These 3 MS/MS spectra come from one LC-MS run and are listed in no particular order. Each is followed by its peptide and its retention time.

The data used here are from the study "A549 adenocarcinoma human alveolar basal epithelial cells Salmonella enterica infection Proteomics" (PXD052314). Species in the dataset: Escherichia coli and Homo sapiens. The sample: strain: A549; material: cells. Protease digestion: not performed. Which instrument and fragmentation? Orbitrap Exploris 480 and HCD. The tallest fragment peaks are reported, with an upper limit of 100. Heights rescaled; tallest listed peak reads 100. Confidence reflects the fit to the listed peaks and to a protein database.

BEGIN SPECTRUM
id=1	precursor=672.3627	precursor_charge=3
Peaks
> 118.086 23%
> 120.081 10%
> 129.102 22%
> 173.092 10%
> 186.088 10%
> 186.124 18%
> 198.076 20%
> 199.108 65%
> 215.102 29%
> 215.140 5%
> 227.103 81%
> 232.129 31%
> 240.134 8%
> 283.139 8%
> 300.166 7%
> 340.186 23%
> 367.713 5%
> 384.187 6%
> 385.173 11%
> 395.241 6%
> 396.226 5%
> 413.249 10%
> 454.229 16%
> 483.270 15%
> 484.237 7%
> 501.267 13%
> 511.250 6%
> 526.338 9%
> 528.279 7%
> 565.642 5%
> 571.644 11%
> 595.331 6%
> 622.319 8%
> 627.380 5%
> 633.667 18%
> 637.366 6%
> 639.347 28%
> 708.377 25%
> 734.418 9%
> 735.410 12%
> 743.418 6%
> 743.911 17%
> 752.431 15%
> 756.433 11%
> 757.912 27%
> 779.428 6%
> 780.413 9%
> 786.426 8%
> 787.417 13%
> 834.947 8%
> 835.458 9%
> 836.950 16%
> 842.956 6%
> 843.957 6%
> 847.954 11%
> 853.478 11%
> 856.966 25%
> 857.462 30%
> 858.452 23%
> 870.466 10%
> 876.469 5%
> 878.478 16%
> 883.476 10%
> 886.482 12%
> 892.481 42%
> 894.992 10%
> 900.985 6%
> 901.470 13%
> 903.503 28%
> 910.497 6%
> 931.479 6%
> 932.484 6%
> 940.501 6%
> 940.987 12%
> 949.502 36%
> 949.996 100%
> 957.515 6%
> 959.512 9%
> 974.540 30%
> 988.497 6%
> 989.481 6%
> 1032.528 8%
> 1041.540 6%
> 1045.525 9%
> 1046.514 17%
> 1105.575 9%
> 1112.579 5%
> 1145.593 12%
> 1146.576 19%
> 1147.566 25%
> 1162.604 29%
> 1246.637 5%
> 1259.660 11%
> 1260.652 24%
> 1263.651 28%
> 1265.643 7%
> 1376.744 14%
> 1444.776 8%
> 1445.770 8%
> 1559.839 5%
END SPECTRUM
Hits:
1) PELNGKLTGMAFRVPTANV (almost certain, 99%)
Fragment annotation:
- y1, 118.086
- immonium F, 120.081
- TA internal, 173.092
- AN internal, 186.088
- GK internal, 186.124
- a2, 199.108
- y2-NH3, 215.102
- LT internal, 215.140
- b2, 227.103
- y2, 232.129
- NGK internal, 300.166
- b3, 340.186
- b7-H2O++, 367.713
- PTAN internal, 384.187
- LNGK internal, 413.249
- b4, 454.229
- y5-NH3, 484.237
- y5, 501.267
- b5, 511.250
- b6-NH3, 622.319
- b6, 639.347
- b13++, 708.377
- b7-H2O, 734.418
- b7-NH3, 735.410
- y14-H2O++, 743.911
- b7, 752.431
- y7, 756.433
- b14++, 757.912
- b16-H2O++, 847.954
- b8, 853.478
- b16++, 856.966
- b16++ iso1, 857.462
- b17-H2O++, 883.476
- y8-NH3, 886.482
- b17++, 892.481
- y17++, 894.992
- y8, 903.503
- b9, 910.497
- b18-H2O++, 940.501
- b18-NH3++, 940.987
- b18++, 949.502
- y9-NH3, 957.515
- y18++, 959.512
- y9, 974.540
- b10, 1041.540
- y10, 1105.575
- b11, 1112.579
- y11, 1162.604
- y12, 1263.651
- y13, 1376.744
tR = 66.5 min

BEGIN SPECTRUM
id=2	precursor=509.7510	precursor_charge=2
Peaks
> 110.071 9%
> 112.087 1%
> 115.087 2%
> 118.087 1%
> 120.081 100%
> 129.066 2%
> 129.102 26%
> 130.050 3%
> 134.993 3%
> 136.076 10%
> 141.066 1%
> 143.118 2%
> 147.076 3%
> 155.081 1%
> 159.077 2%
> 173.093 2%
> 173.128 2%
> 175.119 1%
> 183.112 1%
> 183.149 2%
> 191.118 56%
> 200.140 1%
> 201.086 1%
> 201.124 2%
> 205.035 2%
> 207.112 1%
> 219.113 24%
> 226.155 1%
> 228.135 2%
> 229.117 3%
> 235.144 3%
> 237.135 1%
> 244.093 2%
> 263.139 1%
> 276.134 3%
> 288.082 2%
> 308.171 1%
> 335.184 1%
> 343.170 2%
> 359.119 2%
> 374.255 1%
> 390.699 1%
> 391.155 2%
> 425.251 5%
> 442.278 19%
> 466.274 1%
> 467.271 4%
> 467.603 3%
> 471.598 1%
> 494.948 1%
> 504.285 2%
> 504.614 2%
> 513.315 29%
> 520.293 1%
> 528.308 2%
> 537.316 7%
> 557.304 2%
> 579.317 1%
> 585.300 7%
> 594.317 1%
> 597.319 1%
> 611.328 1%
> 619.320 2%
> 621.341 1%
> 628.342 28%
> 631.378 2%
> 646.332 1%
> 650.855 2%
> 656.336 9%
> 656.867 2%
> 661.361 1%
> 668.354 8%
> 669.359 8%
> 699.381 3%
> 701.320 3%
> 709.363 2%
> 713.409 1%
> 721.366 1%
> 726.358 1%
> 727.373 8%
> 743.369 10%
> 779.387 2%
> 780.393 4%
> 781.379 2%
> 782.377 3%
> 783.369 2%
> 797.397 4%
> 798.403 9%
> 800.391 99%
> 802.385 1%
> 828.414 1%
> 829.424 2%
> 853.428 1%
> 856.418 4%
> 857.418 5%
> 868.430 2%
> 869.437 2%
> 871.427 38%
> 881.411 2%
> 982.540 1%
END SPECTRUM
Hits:
1) FAGDDAPRAV (almost certain, 99%)
Fragment annotation:
- immonium R-NH3, 112.087
- y1, 118.087
- immonium F, 120.081
- AG internal, 129.066
- a2, 191.118
- b2, 219.113
- AGD internal, 244.093
- b3, 276.134
- GDD internal, 288.082
- AGDD internal, 359.119
- y4-NH3, 425.251
- y4, 442.278
- y5, 513.315
- y6, 628.342
- y7, 743.369
- y8-H2O, 782.377
- y8-NH3, 783.369
- y8, 800.391
- y9, 871.427
tR = 31.8 min

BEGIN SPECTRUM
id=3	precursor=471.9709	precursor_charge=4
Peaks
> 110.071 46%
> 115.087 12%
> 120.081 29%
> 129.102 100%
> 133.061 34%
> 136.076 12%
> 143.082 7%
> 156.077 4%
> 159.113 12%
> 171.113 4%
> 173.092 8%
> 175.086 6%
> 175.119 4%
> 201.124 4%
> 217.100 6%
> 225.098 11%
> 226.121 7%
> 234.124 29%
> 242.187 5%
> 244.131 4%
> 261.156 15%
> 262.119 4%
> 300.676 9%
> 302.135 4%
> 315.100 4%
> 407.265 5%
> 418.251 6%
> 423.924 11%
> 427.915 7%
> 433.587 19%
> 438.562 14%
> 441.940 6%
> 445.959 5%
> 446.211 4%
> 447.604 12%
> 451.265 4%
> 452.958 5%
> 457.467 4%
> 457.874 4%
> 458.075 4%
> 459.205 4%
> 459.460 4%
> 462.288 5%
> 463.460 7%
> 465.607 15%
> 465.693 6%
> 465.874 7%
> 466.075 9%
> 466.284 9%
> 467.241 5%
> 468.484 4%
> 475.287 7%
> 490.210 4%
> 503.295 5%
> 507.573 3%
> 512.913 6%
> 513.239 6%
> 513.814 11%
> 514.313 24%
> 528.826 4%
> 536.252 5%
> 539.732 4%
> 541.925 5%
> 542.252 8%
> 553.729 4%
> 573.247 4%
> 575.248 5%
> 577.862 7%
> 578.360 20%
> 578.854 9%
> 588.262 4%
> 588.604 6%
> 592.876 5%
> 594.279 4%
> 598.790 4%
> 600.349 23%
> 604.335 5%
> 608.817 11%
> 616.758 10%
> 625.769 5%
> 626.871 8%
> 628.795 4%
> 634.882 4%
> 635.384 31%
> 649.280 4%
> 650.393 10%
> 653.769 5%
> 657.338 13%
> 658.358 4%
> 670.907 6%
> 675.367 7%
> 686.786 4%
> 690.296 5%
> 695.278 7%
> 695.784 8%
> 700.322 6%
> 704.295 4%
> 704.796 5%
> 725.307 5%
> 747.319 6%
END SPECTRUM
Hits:
1) NFSHGTHEYHAETIKN (almost certain, 99%)
Fragment annotation:
- immonium H, 110.071
- immonium F, 120.081
- y1, 133.061
- immonium Y, 136.076
- a2, 234.124
- y2-NH3, 244.131
- y2, 261.156
- b2, 262.119
- AET internal, 302.135
- y4, 475.287
- y13+++, 512.913
- y14+++, 541.925
- y5, 604.335
- y6, 675.367
- b13-H2O++, 747.319
tR = 18.9 min